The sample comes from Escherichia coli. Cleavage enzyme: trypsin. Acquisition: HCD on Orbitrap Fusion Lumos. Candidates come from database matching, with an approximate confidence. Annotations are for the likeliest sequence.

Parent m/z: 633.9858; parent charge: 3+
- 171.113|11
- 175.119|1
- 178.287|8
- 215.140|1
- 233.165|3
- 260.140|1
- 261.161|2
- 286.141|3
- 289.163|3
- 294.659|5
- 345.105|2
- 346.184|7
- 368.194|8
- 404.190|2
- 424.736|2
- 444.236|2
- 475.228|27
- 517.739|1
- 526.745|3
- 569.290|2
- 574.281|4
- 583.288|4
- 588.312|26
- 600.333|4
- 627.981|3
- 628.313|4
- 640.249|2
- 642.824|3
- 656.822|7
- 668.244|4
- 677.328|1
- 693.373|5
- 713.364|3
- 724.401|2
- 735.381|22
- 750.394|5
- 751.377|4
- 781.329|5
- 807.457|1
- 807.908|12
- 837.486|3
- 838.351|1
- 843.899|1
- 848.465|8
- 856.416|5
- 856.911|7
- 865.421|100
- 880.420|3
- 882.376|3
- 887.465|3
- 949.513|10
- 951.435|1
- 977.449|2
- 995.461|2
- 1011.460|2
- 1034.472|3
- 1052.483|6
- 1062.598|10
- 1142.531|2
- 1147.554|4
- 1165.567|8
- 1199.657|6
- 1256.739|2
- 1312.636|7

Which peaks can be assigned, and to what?
y1 +R = 175.119 | y3 +NG = 346.184 | y4 +E = 475.228 | y5 +I = 588.312 | y5 2+ = 294.659 | y6 +F = 735.381 | y6 2+ = 368.194 | y7 +L = 848.465 | y7 2+ = 424.736 | y8 +T = 949.513 | y9 +L = 1062.598 | y10 +H = 1199.657 | y10 2+ = 600.333 | y11 2+ +W = 693.373 | y12 2+ +N = 750.394 | y13 2+ +D = 807.908 | y14 2+ +D = 865.421 | b2 +GI = 171.113 | b3 +D = 286.141 | b7 = 838.351 | b8 +L = 951.435 | b9 +T = 1052.483 | b9 2+ = 526.745 | b10 +L = 1165.567 | b10 2+ = 583.288 | b11 +F = 1312.636 | b11 2+ = 656.822 | b12 2+ +I = 713.364 | y14-H2O 2+ = 856.416 | y14-NH3 2+ = 856.911 | b9-H2O = 1034.472 | b9-H2O 2+ = 517.739 | b10-H2O = 1147.554 | b10-H2O 2+ = 574.281 | parent-H2O 3+ = 627.981 | parent-NH3 3+ = 628.313 | internal-LT = 215.140 | internal-LF-CO = 233.165 | internal-LF = 261.161 | internal-DDN = 345.105

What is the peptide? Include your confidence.
GIDDNWHLTLFIENGR (confidence 99%)
Looks chimeric with: QQTVYGPLMEYIADNR (3+), giving y2 = 289.163 | y3 = 404.190 | b6 = 677.328 | y6 = 751.377 | y7 = 880.420 | b8 = 887.465 | y8 = 1011.460